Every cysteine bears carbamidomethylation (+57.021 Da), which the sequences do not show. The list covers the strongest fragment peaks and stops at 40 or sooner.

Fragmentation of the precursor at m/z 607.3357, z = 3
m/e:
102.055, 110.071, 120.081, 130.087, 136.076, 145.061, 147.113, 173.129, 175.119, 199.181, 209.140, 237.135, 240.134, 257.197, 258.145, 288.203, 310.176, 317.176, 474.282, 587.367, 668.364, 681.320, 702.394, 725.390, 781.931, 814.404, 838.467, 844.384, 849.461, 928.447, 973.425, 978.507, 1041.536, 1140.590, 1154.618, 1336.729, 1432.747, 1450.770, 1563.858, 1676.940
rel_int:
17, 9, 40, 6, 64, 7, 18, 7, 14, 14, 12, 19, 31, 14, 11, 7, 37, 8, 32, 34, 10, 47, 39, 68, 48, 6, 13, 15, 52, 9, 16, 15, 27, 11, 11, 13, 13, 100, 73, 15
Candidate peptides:
- GSLINSLRDDLNLVYK - 0.90
PTMs: none
Molecular formula: C80H134N22O26
Share of listed intensity explained: 33%
Bonds covered: 6 of 15
Labelled peaks: [(130.087, "y1-NH3"), (136.076, "immonium Y"), (145.061, "b2"), (147.113, "y1"), (240.134, "b3-H2O"), (258.145, "b3"), (310.176, "y2"), (668.364, "y11++"), (725.390, "y12++"), (781.931, "y13++"), (838.467, "y14++"), (1432.747, "y12-NH3")]
Probable co-eluting peptide: HVTIDDYEFDIWIR/3 at m/z 607.97, with y1 175.119, b2 237.135, y2 288.203, y3 474.282, y4 587.367, b6 681.320, y5 702.394, b7 844.384, y6 849.461, b8 973.425, y7 978.507

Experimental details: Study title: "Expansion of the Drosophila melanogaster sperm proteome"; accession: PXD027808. Species: Drosophila melanogaster. Proteomic analysis of sperm isolated from seminal vesicles of Drosophila melanogaster males to expand the sperm proteome. Sperm came from 7-day-old virgin and mated males, about 300 males pooled per replicate, with two biological replicates per condition planned. Recorded for this sample: strain: w1118; material: sperm from seminal vesicles; time: 7 days old; medium: cornmeal medium. Proteins were cut into peptides with trypsin. Which instrument? Q Exactive.